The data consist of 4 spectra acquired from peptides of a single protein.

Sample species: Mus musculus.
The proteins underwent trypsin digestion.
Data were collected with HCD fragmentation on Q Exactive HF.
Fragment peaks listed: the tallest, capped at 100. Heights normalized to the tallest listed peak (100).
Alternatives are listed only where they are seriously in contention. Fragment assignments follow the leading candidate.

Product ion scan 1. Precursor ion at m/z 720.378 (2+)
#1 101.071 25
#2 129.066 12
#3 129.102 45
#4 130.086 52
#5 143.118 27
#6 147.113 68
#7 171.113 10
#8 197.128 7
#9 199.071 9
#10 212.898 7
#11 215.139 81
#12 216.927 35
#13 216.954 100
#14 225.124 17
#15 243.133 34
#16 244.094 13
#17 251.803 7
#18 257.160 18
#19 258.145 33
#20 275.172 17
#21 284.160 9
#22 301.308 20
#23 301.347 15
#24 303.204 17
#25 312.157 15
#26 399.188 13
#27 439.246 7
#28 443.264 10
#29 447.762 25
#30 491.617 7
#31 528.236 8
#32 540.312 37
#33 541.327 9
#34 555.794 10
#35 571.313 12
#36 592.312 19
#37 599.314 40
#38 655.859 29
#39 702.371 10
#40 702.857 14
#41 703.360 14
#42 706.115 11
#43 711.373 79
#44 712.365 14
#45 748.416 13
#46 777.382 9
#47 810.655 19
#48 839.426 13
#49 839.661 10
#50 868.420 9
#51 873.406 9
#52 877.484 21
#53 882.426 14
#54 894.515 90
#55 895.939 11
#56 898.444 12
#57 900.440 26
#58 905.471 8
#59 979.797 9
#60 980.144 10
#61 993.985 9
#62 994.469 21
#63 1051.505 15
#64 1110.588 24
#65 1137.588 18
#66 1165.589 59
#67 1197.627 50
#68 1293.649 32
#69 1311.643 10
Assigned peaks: y1 at 147.11, y2 at 275.17, y4 at 443.26, y5 at 540.31, y8 at 894.52, y8^2+ at 447.76, y10 at 1110.59, y10^2+ at 555.79, y11 at 1197.63, y11^2+ at 599.31, y12^2+ at 655.86, b2 at 243.13, b8 at 900.44, b11 at 1165.59, b12 at 1293.65, y1-H2O at 129.10, y1-NH3 at 130.09, y2-H2O at 257.16, y2-NH3 at 258.15, y8-NH3 at 877.48, y8-NH3^2+ at 439.25, b2-H2O at 225.12, b3-H2O at 312.16, b4-H2O at 399.19, b5-H2O at 528.24, b8-H2O at 882.43, a2 at 215.14, a11 at 1137.59, parent-H2O^2+ at 711.37, imm. Q at 101.07
Best candidate: ELSSEPRTPPAQK (prob. 0.99)

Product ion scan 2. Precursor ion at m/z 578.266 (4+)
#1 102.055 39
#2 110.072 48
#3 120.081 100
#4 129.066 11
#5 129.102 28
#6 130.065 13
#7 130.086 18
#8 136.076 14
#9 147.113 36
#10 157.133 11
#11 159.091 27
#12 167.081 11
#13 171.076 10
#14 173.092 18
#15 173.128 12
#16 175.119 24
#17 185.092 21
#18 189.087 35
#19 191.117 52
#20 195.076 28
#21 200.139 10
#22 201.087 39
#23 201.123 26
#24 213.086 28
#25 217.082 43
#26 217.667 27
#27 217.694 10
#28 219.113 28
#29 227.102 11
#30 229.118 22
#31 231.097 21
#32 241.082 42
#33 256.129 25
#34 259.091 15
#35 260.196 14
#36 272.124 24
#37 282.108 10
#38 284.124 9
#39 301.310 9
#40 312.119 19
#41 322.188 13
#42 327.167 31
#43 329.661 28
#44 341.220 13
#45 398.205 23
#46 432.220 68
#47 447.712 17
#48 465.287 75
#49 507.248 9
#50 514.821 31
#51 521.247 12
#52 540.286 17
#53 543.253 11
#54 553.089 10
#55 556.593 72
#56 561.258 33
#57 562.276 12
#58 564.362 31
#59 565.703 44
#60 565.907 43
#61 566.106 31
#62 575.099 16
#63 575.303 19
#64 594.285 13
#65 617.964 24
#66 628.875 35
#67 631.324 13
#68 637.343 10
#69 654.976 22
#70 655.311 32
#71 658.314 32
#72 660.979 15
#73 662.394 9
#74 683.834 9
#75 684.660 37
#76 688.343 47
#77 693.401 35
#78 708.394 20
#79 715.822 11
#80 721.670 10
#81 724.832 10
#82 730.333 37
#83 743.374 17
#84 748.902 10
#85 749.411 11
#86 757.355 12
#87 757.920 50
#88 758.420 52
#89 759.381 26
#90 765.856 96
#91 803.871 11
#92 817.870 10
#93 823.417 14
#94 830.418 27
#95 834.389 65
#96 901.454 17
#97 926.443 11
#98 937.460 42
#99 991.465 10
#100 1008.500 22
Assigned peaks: y1 at 175.12, y4 at 432.22, y5 at 561.26, y6 at 658.31, y6^2+ at 329.66, y12^2+ at 730.33, y13^2+ at 765.86, y14^2+ at 834.39, y14^3+ at 556.59, y15^3+ at 594.29, y16^2+ at 926.44, y16^3+ at 617.96, y17^3+ at 660.98, y18^3+ at 684.66, b2 at 259.09, y5-H2O at 543.25, y13-NH3^2+ at 757.36, b2-H2O at 241.08, b3-H2O at 312.12, b13-H2O^2+ at 724.83, b14-H2O^2+ at 817.87, a1 at 102.06, a2 at 231.10, internal AEA at 272.12, internal PEG at 284.12, internal ALH at 322.19, imm. H at 110.07, imm. W at 159.09
Best candidate: EEAEALHAWERGSWPEGAER (prob. 0.99)

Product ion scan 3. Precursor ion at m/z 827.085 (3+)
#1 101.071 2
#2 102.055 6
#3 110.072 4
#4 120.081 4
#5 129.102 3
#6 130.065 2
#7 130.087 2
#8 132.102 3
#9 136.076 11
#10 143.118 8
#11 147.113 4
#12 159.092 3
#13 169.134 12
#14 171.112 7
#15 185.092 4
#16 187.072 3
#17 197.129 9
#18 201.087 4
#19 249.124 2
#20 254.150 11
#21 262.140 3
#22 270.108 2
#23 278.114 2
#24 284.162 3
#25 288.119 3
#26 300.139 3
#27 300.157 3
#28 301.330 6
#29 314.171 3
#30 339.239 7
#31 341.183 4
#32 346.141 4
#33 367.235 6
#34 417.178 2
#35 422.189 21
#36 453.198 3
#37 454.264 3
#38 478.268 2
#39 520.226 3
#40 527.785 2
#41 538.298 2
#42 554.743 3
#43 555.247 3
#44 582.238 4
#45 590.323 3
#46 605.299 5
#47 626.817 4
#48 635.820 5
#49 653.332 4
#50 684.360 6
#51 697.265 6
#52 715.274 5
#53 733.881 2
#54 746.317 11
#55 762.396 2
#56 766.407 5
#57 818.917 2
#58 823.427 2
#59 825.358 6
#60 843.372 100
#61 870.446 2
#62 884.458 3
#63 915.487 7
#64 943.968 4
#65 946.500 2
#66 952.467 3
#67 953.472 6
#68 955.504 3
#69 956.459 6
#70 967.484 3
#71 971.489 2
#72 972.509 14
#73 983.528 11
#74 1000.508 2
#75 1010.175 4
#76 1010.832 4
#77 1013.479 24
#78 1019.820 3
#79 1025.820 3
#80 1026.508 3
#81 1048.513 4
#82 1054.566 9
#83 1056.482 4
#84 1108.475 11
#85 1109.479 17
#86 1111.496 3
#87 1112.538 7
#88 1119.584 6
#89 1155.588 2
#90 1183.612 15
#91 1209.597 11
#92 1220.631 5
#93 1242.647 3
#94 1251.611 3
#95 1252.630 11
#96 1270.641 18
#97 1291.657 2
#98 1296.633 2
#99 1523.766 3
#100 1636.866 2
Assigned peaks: y1 at 147.11, y2 at 262.14, y4 at 520.23, y6 at 746.32, y7 at 843.37, y7^2+ at 422.19, y8 at 956.46, y9 at 1013.48, y10 at 1112.54, y11 at 1209.60, y11^2+ at 605.30, y12 at 1296.63, b2 at 171.11, b3 at 300.16, b6 at 684.36, b7 at 870.45, b8 at 983.53, b9 at 1054.57, b9^2+ at 527.79, b10 at 1183.61, b11 at 1270.64, b11^2+ at 635.82, b13^2+ at 733.88, b14 at 1523.77, b14^2+ at 762.40, b15 at 1636.87, y1-H2O at 129.10, y1-NH3 at 130.09, y7-H2O at 825.36, y17-H2O^2+ at 967.48, b11-H2O at 1252.63, b11-H2O^2+ at 626.82, a2 at 143.12, a11 at 1242.65, internal PV-CO at 169.13, internal SP at 185.09, internal PV at 197.13, internal AE at 201.09, internal PVG at 254.15, internal AES-H2O at 270.11, internal SPV at 284.16, internal AES at 288.12, internal LAE at 314.17, internal SPVG at 341.18, internal PVGL at 367.24, internal PPEE at 453.20, internal PPEEE at 582.24, internal PPEEED at 697.27, imm. E at 102.06, imm. W at 159.09
Best candidate: GLEVERWLAESPVGLPPEEEDK (prob. 0.99)
Probable second peptide in the scan: HSTVLDIGECLTVPDEFSQEEK, charge 3, m/z 826.06; its peaks: b5 at 538.30, b7 at 766.41, b8 at 823.43, b9 at 952.47, y9 at 1108.48

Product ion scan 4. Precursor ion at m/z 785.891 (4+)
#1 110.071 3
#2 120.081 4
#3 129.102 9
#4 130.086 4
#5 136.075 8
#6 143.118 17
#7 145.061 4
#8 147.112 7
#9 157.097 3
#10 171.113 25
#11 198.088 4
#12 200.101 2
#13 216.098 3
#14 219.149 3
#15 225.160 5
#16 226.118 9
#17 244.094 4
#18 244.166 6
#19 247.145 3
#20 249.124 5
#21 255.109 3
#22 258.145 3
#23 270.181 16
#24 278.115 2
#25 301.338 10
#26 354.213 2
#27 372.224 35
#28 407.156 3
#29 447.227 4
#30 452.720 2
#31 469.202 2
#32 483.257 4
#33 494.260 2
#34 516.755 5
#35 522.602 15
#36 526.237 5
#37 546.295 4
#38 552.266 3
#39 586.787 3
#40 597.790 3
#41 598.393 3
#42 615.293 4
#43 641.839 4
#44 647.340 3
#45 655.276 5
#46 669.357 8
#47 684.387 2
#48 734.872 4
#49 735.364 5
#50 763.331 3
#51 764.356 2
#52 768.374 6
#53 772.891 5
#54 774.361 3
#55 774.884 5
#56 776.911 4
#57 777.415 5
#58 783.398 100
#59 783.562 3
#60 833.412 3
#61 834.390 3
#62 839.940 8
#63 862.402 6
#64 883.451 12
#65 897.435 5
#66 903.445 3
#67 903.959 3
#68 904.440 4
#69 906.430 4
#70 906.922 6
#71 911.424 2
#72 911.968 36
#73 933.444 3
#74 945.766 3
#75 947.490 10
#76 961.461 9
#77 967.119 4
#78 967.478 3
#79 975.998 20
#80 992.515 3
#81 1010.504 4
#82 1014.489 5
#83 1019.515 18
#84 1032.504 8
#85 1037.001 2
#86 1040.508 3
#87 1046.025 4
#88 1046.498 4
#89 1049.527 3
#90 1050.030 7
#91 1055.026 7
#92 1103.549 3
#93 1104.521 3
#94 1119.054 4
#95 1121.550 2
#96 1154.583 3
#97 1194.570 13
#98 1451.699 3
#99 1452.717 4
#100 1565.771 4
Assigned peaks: y1 at 147.11, y3 at 372.22, y6 at 669.36, y11^2+ at 641.84, y13^2+ at 734.87, y14^2+ at 783.40, y14^3+ at 522.60, y15^2+ at 839.94, y16^2+ at 883.45, y17^2+ at 911.97, y18^2+ at 947.49, y19^2+ at 976.00, y20^2+ at 1019.52, y21^2+ at 1055.03, y23^2+ at 1119.05, y24^2+ at 1154.58, b2 at 171.11, b3 at 270.18, b5 at 546.30, b6 at 647.34, b8 at 833.41, b9 at 904.44, b10 at 961.46, b11 at 1032.50, b12 at 1103.55, y1-H2O at 129.10, y1-NH3 at 130.09, y2-NH3 at 258.15, y3-H2O at 354.21, y4-H2O at 483.26, y13-NH3 at 1451.70, y14-NH3^2+ at 774.88, y17-NH3^2+ at 903.45, y19-NH3^2+ at 967.48, y20-H2O^2+ at 1010.50, y21-H2O^2+ at 1046.03, b11-H2O at 1014.49, a2 at 143.12, internal SG at 145.06, internal ASG-H2O at 198.09, internal AGA at 200.10, internal ASG at 216.10, internal VF-CO at 219.15, internal PQ at 226.12, internal VF at 247.15, imm. F at 120.08
Best candidate: AVVFETGEAGAASGAGSLPGEVRTQEPAEPQK (prob. 0.99)

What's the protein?
Microtubule-associated protein 1A (Map1a, Q9QYR6).